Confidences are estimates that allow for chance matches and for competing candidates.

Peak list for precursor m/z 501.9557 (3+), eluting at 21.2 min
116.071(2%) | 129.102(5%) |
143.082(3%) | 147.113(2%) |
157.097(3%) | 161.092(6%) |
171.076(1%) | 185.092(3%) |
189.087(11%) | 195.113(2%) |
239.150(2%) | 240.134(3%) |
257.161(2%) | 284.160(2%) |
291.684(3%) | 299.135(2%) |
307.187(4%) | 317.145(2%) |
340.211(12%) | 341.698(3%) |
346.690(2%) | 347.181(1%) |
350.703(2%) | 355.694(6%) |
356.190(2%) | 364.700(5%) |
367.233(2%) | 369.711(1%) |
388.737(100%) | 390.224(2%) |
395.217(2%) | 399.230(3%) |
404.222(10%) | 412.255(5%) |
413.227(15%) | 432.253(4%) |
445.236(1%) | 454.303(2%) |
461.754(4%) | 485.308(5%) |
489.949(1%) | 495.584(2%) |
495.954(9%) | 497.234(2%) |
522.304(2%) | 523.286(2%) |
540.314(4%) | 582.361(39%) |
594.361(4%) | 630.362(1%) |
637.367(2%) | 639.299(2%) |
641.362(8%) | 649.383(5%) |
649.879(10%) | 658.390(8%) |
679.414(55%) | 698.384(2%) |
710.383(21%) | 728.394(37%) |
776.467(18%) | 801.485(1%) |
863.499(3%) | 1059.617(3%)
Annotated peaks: 147.113 = y1 +K; 485.308 = y4 +PLQ; 582.361 = y5 +P; 291.684 = y5 2+; 679.414 = y6 +P; 340.211 = y6 2+; 776.467 = y7 +P; 388.737 = y7 2+; 863.499 = y8 +S; 432.253 = y8 2+; 1059.617 = y10 +PV; 594.361 = y11 2+ +K; 658.390 = y12 2+ +Q; 189.087 = b2 +ST; 317.145 = b3 +Q; 445.236 = b4 +K; 641.362 = b6 +PV; 728.394 = b7 +S; 364.700 = b7 2+; 413.227 = b8 2+ +P; 461.754 = b9 2+ +P; 129.102 = y1-H2O; 257.161 = y2-H2O; 649.383 = y12-H2O 2+; 649.879 = y12-NH3 2+; 171.076 = b2-H2O; 299.135 = b3-H2O; 710.383 = b7-H2O; 355.694 = b7-H2O 2+; 356.190 = b7-NH3 2+; 404.222 = b8-H2O 2+; 161.092 = a2; 495.954 = precursor-H2O 3+; 157.097 = internal SP-CO; 185.092 = internal SP; 195.113 = internal PP; 284.160 = internal PVS; 412.255 = internal KPVS; 630.362 = internal PPPPLQ
Best match: STQKPVSPPPPLQK
Estimated probability: 99%
Elemental formula: C68H114N18O20 | Theoretical neutral mass: 1502.8457 Da | Error: -0.3 ppm | Observed mass: 1502.845 Da

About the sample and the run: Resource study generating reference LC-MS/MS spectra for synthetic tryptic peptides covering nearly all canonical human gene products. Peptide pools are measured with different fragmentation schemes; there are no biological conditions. The sample: run type: standard. The spectra were recorded with HCD fragmentation. No biological sample was used; the peptides were synthesised.